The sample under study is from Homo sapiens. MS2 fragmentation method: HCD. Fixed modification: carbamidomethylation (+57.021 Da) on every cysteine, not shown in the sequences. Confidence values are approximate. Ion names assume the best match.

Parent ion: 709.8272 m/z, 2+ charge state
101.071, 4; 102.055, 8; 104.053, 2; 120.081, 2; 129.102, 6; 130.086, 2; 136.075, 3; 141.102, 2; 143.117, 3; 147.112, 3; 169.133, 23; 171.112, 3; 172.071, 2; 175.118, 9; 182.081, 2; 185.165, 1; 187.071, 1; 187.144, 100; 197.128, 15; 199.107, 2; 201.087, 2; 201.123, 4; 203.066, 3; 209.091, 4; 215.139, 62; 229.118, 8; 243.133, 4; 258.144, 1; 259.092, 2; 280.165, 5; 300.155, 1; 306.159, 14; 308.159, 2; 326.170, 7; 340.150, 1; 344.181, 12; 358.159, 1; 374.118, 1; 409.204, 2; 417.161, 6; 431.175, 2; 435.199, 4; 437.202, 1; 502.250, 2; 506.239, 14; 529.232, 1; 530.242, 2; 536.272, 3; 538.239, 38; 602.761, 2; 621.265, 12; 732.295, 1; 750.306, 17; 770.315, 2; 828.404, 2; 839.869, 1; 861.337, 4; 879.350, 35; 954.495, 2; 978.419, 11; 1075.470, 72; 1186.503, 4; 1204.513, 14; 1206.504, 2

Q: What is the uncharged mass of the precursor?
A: The value is 1417.640 Da, the product of (m/z − 1.00728) and 2.

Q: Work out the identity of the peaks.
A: 102.06 Imm-E, 104.05 Imm-M, 175.12 y1, 187.07 int(DA), 187.14 a2, 197.13 b2-H2O, 201.09 int(AE), 201.12 int(VE-CO), 215.14 b2, 229.12 int(VE), 243.13 int(LE), 259.09 int(EE), 306.16 y2, 326.17 b3-H2O, 340.15 int(VEE-H2O), 344.18 b3, 358.16 int(VEE), 374.12 int(EED), 431.18 y7-H2O(2+), 435.20 y3, 506.24 y4, 529.23 y9-H2O(2+), 538.24 y9(2+), 602.76 y10(2+), 621.27 y5, 732.30 y6-H2O, 750.31 y6, 861.34 y7-H2O, 879.35 y7, 978.42 y8, 1075.47 y9, 1186.50 y10-H2O, 1204.51 y10

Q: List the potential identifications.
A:
1) TLEPVEEDAEMR (99%)